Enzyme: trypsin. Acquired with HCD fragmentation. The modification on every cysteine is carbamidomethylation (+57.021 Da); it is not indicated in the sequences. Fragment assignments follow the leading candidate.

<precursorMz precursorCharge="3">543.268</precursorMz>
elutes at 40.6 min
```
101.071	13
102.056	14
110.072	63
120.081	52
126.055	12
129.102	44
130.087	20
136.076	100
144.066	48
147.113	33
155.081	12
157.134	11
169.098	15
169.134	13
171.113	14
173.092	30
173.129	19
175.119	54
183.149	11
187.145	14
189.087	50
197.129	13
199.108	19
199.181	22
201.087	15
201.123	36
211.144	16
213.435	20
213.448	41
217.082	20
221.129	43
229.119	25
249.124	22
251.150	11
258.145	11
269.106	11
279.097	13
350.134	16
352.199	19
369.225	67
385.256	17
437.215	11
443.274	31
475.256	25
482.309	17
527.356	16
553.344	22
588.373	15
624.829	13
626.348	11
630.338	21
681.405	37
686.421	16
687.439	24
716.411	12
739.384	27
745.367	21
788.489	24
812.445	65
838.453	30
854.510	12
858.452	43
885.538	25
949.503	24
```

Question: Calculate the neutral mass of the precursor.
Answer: The neutral mass is 1626.782 Da, from (m/z − 1.00728) × 3.

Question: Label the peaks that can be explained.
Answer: 175.119 (y1), 369.225 (y3), 482.309 (y4), 553.344 (y5), 681.405 (y6), 812.445 (y7), 949.503 (y8), 475.256 (y8(2+)), 624.829 (y11(2+)), 217.082 (b2), 352.199 (y3-NH3), 189.087 (a2), 350.134 (int YDA), 437.215 (int DALH), 101.071 (Q immonium), 110.072 (H immonium), 136.076 (Y immonium)

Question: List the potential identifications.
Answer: DTYDALHMQALPPR
How sure: 99%
Could also be: n/a
Looks chimeric with: VELDNMPLR, charge 2, m/z 543.78; its peaks: 229.119 (b2), 385.256 (y3), 630.338 (y5), 745.367 (y6), 858.452 (y7)